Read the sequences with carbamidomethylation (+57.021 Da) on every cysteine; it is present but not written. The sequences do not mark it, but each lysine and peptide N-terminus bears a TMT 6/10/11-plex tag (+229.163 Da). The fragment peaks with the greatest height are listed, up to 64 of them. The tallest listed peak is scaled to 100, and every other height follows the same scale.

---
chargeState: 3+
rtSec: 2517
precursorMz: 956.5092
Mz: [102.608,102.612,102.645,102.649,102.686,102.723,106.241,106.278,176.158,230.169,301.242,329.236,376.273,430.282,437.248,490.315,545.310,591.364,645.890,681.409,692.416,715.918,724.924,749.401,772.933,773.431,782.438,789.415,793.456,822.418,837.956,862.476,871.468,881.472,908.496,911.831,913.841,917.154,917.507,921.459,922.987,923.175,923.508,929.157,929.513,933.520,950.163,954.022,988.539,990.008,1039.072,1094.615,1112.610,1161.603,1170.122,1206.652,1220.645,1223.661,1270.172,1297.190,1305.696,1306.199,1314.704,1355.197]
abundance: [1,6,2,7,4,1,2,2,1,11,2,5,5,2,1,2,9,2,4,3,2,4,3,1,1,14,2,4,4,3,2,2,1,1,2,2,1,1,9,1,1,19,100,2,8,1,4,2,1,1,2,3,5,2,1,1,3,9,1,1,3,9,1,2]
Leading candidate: VTDFGIAKAS[Phospho]N[Deamidated]ESTITTTNK via the M+1 peak
Confidence: 0.90
PTMs: phosphorylation on S10 and deamidation on N11
Calculated mass: 2865.4981 Da
Explained intensity: 67%
Bonds covered: 15 of 19
Protein: Probable serine/threonine-protein kinase CA_C1728 (CA_C1728, Q97IC2)
Organism: Clostridium acetobutylicum
Neutral mass: 2866.506 Da (M+1 peak)
Peak assignments: 230.17 = cleaved tag; 301.24 = a1; 329.24 = b1; 376.27 = y1; 430.28 = b2; 490.32 = y2; 545.31 = b3; 591.36 = y3; 645.89 = b8^2; 681.41 = b9^2; 692.42 = y4; 715.92 = b10-H3PO4^2; 749.40 = b5; 773.43 = b11-H3PO4^2; 793.46 = y5; 822.42 = b11^2; 837.96 = b12-H3PO4^2; 862.48 = b6; 881.47 = b13-H3PO4^2; 921.46 = b13-H2O^2; 923.51 = parent-H3PO4^3; 933.52 = b7; 950.16 = parent-H2O^3; 954.02 = y14-H3PO4^2; 988.54 = b15-H3PO4^2; 1094.62 = y8; 1112.61 = y17-H3PO4^2; 1161.60 = y17^2; 1170.12 = y18-H3PO4^2; 1220.65 = y19-H3PO4^2; 1223.66 = y9

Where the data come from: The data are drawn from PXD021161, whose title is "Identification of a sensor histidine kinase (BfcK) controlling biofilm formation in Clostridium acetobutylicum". This sample is of Clostridium acetobutylicum origin. Sample conditions: medium: P2 fermentation medium. Proteins were digested with trypsin. Note that the data were acquired on Q Exactive with HCD fragmentation.